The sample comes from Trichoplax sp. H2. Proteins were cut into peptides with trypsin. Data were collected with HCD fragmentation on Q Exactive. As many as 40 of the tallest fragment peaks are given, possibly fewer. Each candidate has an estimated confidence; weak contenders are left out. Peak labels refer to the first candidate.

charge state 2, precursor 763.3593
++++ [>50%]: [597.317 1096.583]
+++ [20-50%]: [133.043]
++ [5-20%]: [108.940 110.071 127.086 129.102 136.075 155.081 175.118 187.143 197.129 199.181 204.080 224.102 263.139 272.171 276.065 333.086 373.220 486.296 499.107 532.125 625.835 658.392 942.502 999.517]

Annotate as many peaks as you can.
y1 175.12; y2 272.17; y3 373.22; y4 486.30; y8 942.50; y9 999.52; y10 1096.58; y11²⁺ 597.32; y12²⁺ 625.84; b2 276.07; b3 333.09; a1 133.04; int(GP-CO) 127.09; int(GP) 155.08

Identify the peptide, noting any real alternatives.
{"C(cam)DGPPGPPFDITPR": "confident"}

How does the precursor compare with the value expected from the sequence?
The error is +0.6 ppm relative to the theoretical m/z of 763.3588.